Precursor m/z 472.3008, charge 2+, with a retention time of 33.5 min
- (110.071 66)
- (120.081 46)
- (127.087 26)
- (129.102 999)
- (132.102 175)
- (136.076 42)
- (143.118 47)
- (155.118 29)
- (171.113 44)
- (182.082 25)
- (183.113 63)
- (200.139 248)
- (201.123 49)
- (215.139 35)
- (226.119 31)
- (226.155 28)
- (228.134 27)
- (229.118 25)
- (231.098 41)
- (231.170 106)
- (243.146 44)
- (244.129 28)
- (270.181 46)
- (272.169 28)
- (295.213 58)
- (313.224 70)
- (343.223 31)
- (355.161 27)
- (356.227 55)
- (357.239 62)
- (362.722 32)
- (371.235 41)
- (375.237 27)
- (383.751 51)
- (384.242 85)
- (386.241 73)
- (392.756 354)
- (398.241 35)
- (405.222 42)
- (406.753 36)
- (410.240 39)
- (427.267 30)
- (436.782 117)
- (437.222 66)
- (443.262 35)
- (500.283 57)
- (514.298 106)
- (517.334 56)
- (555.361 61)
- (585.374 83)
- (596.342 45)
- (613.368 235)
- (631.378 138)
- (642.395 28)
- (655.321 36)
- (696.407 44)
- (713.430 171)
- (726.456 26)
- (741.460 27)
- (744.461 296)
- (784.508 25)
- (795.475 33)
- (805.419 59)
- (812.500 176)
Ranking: {"AKLNKSAVL": "99%"}
Modifications: none | Mass error: +0.9 ppm | Explained intensity: 48% | Bond coverage: 8 of 8 | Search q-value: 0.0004 | Organism: Homo sapiens | Observed mass: 942.587 Da | Order not shown by the fragments: none
Peak identities: 132.10 y1; 143.12 internal-AV-CO; 171.11 internal-AV; 183.11 b2-NH3; 200.14 b2; 228.13 internal-LN; 231.17 y2; 243.15 internal-NK; 295.21 b3-H2O; 313.22 b3; 356.23 internal-KLN; 386.24 internal-KSAV; 398.24 b8-NH3²⁺; 406.75 b8²⁺; 410.24 b4-NH3; 427.27 b4; 436.78 y8²⁺; 443.26 internal-LNKS; 517.33 y5; 555.36 b5; 613.37 y6-H2O; 631.38 y6; 642.40 b6; 696.41 b7-NH3; 713.43 b7; 726.46 y7-H2O; 744.46 y7; 784.51 a8; 795.48 b8-NH3; 812.50 b8

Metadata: Sample source (organism): Homo sapiens. Conditions of this sample: extract: HLA-I bound peptides (immunoprecipitation). The peptides were not produced by a protease digestion step. The spectra come from Orbitrap Fusion Lumos, and fragmentation was by HCD.